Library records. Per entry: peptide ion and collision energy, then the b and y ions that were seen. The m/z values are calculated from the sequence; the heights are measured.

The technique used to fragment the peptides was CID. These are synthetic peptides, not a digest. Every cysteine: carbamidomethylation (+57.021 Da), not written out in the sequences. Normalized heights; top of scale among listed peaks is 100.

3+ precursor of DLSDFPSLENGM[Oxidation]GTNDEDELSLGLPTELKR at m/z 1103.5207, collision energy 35
316.15 [1%] "b(3)"
372.22 [1%] "y(6)^2+"
416.30 [1%] "y(3)"
431.18 [2%] "b(4)"
457.28 [1%] "y(8)^2+"
513.82 [2%] "y(9)^2+"
545.34 [1%] "y(4)"
557.33 [3%] "y(10)^2+"
578.25 [7%] "b(5)"
613.88 [1%] "y(11)^2+"
646.39 [1%] "y(5)"
675.30 [1%] "b(6)"
678.40 [1%] "y(12)^2+"
735.91 [1%] "y(13)^2+"
743.44 [13%] "y(6)"
762.33 [1%] "b(7)"
800.43 [2%] "y(14)^2+"
856.53 [1%] "y(7)"
875.41 [3%] "b(8)"
913.55 [6%] "y(8)"
914.97 [6%] "y(16)^2+"
965.49 [2%] "y(17)^2+"
994.00 [8%] "y(18)^2+"
1004.46 [4%] "b(9)"
1026.63 [2%] "y(9)"
1067.52 [3%] "y(19)^2+"
1113.66 [1%] "y(10)"
1118.50 [1%] "b(10)"
1153.05 [18%] "y(21)^2+"
1175.52 [1%] "b(11)"
1217.57 [19%] "y(22)^2+"
1226.75 [2%] "y(11)"
1274.12 [7%] "y(23)^2+"
1317.63 [9%] "y(24)^2+"
1322.56 [2%] "b(12)"
1355.79 [1%] "y(12)"
1366.16 [100%] "y(25)^2+"
1379.58 [1%] "b(13)"
1439.69 [10%] "y(26)^2+"
1470.82 [1%] "y(13)"
1480.63 [1%] "b(14)"
1497.21 [4%] "y(27)^2+"
1540.72 [6%] "y(28)^2+"
1594.67 [1%] "b(15)"
1599.86 [1%] "y(14)"
1709.70 [1%] "b(16)"
1714.89 [1%] "y(15)"
1828.93 [1%] "y(16)"
1838.74 [1%] "b(17)"
1953.77 [1%] "b(18)"

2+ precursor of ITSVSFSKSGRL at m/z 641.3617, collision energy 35
215.14 [6%] "b(2)"
288.20 [2%] "y(2)"
302.17 [1%] "b(3)"
324.20 [1%] "y(6)^2+"
345.22 [6%] "y(3)"
397.73 [3%] "y(7)^2+"
401.24 [1%] "b(4)"
432.26 [22%] "y(4)"
441.25 [12%] "y(8)^2+"
488.27 [2%] "b(5)"
490.78 [16%] "y(9)^2+"
497.76 [1%] "b(10)^2+"
534.30 [71%] "y(10)^2+"
560.35 [11%] "y(5)"
575.81 [26%] "b(11)^2+"
584.82 [100%] "y(11)^2+"
635.34 [1%] "b(6)"
647.38 [19%] "y(6)"
722.37 [1%] "b(7)"
794.45 [30%] "y(7)"
850.47 [3%] "b(8)"
881.48 [57%] "y(8)"
937.50 [2%] "b(9)"
980.55 [7%] "y(9)"
994.52 [1%] "b(10)"
1067.58 [20%] "y(10)"
1150.62 [1%] "b(11)"
1168.63 [2%] "y(11)"

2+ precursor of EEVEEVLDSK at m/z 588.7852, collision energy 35
234.14 [19%] "y(2)"
259.09 [14%] "b(2)"
281.17 [1%] "y(5)^2+"
349.17 [50%] "y(3)"
358.16 [17%] "b(3)"
410.21 [2%] "y(7)^2+"
459.74 [26%] "y(8)^2+"
462.26 [100%] "y(4)"
487.20 [3%] "b(4)"
524.26 [1%] "y(9)^2+"
561.32 [52%] "y(5)"
616.25 [2%] "b(5)"
690.37 [46%] "y(6)"
715.31 [5%] "b(6)"
819.41 [43%] "y(7)"
828.40 [6%] "b(7)"
918.48 [19%] "y(8)"
943.43 [5%] "b(8)"
1030.46 [2%] "b(9)"
1047.52 [2%] "y(9)"

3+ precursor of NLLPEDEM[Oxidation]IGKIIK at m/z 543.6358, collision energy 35
187.14 [1%] "y(3)^2+"
228.13 [9%] "b(2)"
251.19 [1%] "y(4)^2+"
260.20 [1%] "y(2)"
336.24 [1%] "y(6)^2+"
341.22 [16%] "b(3)"
373.28 [1%] "y(3)"
409.76 [1%] "y(7)^2+"
438.27 [4%] "b(4)"
474.28 [1%] "y(8)^2+"
501.38 [1%] "y(4)"
531.80 [2%] "y(9)^2+"
558.40 [1%] "y(5)"
567.31 [1%] "b(5)"
596.32 [1%] "y(10)^2+"
628.81 [1%] "b(11)^2+"
644.84 [92%] "y(11)^2+"
671.48 [1%] "y(6)"
682.34 [1%] "b(6)"
685.36 [1%] "b(12)^2+"
701.39 [100%] "y(12)^2+"
757.93 [3%] "y(13)^2+"
811.38 [1%] "b(7)"
818.52 [1%] "y(7)"
947.56 [1%] "y(8)"
958.42 [1%] "b(8)"
1062.59 [1%] "y(9)"
1071.50 [1%] "b(9)"
1128.52 [1%] "b(10)"
1369.70 [1%] "b(12)"

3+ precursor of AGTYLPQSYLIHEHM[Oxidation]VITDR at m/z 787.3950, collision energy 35
230.11 [1%] "b(3)"
290.15 [1%] "y(2)"
302.18 [1%] "y(5)^2+"
391.19 [1%] "y(3)"
393.18 [1%] "b(4)"
444.22 [1%] "y(7)^2+"
504.28 [1%] "y(4)"
506.26 [4%] "b(5)"
577.27 [2%] "y(9)^2+"
603.31 [1%] "b(6)"
603.35 [1%] "y(5)"
633.82 [1%] "y(10)^2+"
672.85 [1%] "b(12)^2+"
690.36 [1%] "y(11)^2+"
731.37 [1%] "b(7)"
737.37 [1%] "b(13)^2+"
750.38 [1%] "y(6)"
771.89 [2%] "y(12)^2+"
805.90 [1%] "b(14)^2+"
879.42 [1%] "b(15)^2+"
879.44 [1%] "y(14)^2+"
887.44 [1%] "y(7)"
927.96 [100%] "y(15)^2+"
928.95 [7%] "b(16)^2+"
981.47 [1%] "b(9)"
1016.48 [1%] "y(8)"
1036.02 [1%] "b(18)^2+"
1094.55 [1%] "b(10)"
1116.56 [1%] "y(18)^2+"
1145.07 [1%] "y(19)^2+"
1153.54 [1%] "y(9)"
1207.64 [1%] "b(11)"
1266.63 [1%] "y(10)"
1344.69 [1%] "b(12)"
1379.71 [1%] "y(11)"
1473.74 [1%] "b(13)"

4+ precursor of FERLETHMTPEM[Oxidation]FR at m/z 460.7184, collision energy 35
161.60 [1%] "y(2)^2+"
175.12 [5%] "y(1)"
217.11 [3%] "b(3)^2+"
235.12 [10%] "y(3)^2+"
273.66 [1%] "b(4)^2+"
277.12 [6%] "b(2)"
305.16 [5%] "b(7)^3+"
322.19 [41%] "y(2)"
338.18 [4%] "b(5)^2+"
348.16 [51%] "y(5)^2+"
355.49 [2%] "y(8)^3+"
382.52 [72%] "b(9)^3+"
389.18 [6%] "y(9)^3+"
398.69 [3%] "y(6)^2+"
414.87 [17%] "b(10)^3+"
432.19 [10%] "y(10)^3+"
433.22 [11%] "b(3)"
469.22 [46%] "y(3)"
469.88 [11%] "y(11)^3+"
506.90 [37%] "b(12)^3+"
522.75 [17%] "b(8)^2+"
546.30 [7%] "b(4)"
573.27 [100%] "b(9)^2+"
583.26 [5%] "y(9)^2+"
598.27 [8%] "y(4)"
621.80 [4%] "b(10)^2+"
647.78 [3%] "y(10)^2+"
675.35 [2%] "b(5)"
686.32 [38%] "b(11)^2+"
695.32 [18%] "y(5)"
704.32 [1%] "y(11)^2+"
759.84 [3%] "b(12)^2+"
776.39 [1%] "b(6)"
782.37 [1%] "y(12)^2+"
796.37 [1%] "y(6)"
833.37 [1%] "b(13)^2+"
846.90 [1%] "y(13)^2+"
913.45 [1%] "b(7)"

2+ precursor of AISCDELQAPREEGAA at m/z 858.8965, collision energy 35
272.16 [1%] "b(3)"
347.16 [1%] "y(4)"
432.19 [1%] "b(4)"
476.20 [2%] "y(5)"
521.27 [1%] "y(10)^2+"
547.22 [3%] "b(5)"
621.30 [1%] "b(11)^2+"
632.30 [5%] "y(6)"
643.30 [1%] "y(12)^2+"
676.26 [7%] "b(6)"
685.82 [2%] "b(12)^2+"
723.32 [6%] "y(13)^2+"
729.35 [100%] "y(7)"
750.34 [17%] "b(13)^2+"
766.84 [31%] "y(14)^2+"
778.85 [12%] "b(14)^2+"
789.34 [13%] "b(7)"
800.39 [68%] "y(8)"
814.37 [36%] "b(15)^2+"
823.38 [3%] "y(15)^2+"
917.40 [25%] "b(8)"
928.45 [22%] "y(9)"
988.44 [53%] "b(9)"
1041.53 [9%] "y(10)"
1085.49 [2%] "b(10)"
1170.57 [4%] "y(11)"
1241.59 [3%] "b(11)"
1285.60 [5%] "y(12)"
1370.64 [3%] "b(12)"
1445.63 [1%] "y(13)"
1499.68 [2%] "b(13)"
1532.66 [1%] "y(14)"
1556.70 [1%] "b(14)"

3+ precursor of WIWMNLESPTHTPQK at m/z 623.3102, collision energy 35
237.14 [1%] "y(4)^2+"
275.17 [1%] "y(2)"
300.17 [6%] "b(2)"
305.67 [1%] "y(5)^2+"
356.19 [1%] "y(6)^2+"
372.22 [1%] "y(3)"
404.72 [1%] "y(7)^2+"
448.24 [6%] "y(8)^2+"
473.27 [1%] "y(4)"
486.25 [2%] "b(3)"
512.76 [1%] "y(9)^2+"
569.30 [1%] "y(10)^2+"
610.33 [1%] "y(5)"
626.32 [1%] "y(11)^2+"
691.84 [8%] "y(12)^2+"
698.33 [1%] "b(11)^2+"
711.38 [1%] "y(6)"
731.33 [1%] "b(5)"
748.85 [1%] "b(12)^2+"
784.88 [100%] "y(13)^2+"
797.38 [1%] "b(13)^2+"
808.43 [1%] "y(7)"
841.42 [6%] "y(14)^2+"
844.42 [1%] "b(6)"
861.41 [1%] "b(14)^2+"
895.46 [1%] "y(8)"
973.46 [1%] "b(7)"
1024.51 [1%] "y(9)"
1060.49 [1%] "b(8)"
1137.59 [1%] "y(10)"
1157.54 [1%] "b(9)"
1251.63 [1%] "y(11)"
1258.59 [1%] "b(10)"
1496.70 [1%] "b(12)"

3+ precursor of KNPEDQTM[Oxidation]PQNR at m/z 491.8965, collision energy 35
175.12 [1%] "y(1)"
209.11 [1%] "y(3)^2+"
243.15 [3%] "b(2)"
257.64 [15%] "y(4)^2+"
289.16 [3%] "y(2)"
331.16 [9%] "y(5)^2+"
340.20 [1%] "b(3)"
356.67 [2%] "b(6)^2+"
381.68 [10%] "y(6)^2+"
407.19 [9%] "b(7)^2+"
417.22 [2%] "y(3)"
445.71 [2%] "y(7)^2+"
469.24 [2%] "b(4)"
480.71 [100%] "b(8)^2+"
503.22 [1%] "y(8)^2+"
514.27 [83%] "y(4)"
529.23 [1%] "b(9)^2+"
567.75 [1%] "y(9)^2+"
584.27 [4%] "b(5)"
593.26 [1%] "b(10)^2+"
616.27 [10%] "y(10)^2+"
650.29 [2%] "b(11)^2+"
661.31 [10%] "y(5)"
673.29 [2%] "y(11)^2+"
712.33 [7%] "b(6)"
762.36 [3%] "y(6)"
813.37 [5%] "b(7)"
960.41 [5%] "b(8)"
1057.46 [1%] "b(9)"